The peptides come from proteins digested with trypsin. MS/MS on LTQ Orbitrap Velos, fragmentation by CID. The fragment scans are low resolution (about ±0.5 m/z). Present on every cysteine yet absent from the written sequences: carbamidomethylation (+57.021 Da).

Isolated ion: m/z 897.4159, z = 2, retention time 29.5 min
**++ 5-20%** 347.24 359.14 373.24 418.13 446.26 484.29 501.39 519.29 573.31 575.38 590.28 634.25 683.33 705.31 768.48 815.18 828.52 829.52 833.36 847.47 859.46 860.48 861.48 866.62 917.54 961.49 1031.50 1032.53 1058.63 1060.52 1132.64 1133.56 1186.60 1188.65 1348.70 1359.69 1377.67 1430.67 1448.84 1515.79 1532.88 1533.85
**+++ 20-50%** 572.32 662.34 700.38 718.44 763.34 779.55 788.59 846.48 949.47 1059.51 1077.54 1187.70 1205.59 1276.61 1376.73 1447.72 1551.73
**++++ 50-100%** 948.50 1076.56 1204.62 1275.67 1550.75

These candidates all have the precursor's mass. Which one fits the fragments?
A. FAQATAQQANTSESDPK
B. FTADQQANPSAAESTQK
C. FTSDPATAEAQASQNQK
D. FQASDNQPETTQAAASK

A.

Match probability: 99%
Assignments: y3 359.14; y4 446.26; y5 575.38; y6 662.34; y7 763.34; y9 948.50; y10 1076.56; y11 1204.62; y12 1275.67; y13 1376.73; y14 1447.72; y15 2+ 788.59; b3 347.24; b4 418.13; b5 519.29; b6 590.28; b7 718.44; b8 846.48; b9 917.54; b10 1031.50; b11 1132.64; b13 1348.70; b15 1550.75; y8-H2O 859.46; y8-NH3 860.48; y10-H2O 1058.63; y10-NH3 1059.51; y11-H2O 1186.60; y13-NH3 1359.69; y14-NH3 1430.67; y15-H2O 2+ 779.55; b5-H2O 501.39; b6-H2O 572.32; b7-H2O 700.38; b8-H2O 828.52; b8-H2O 13C 829.52; b8 13C 847.47; y8-NH3 13C 861.48; y9 13C 949.47; y10-NH3 13C 1060.52; y10 13C 1077.54; b11 13C 1133.56; y11 13C 1205.59; y12 13C 1276.61; y13 13C 1377.67; y14 13C 1448.84; b15 13C 1551.73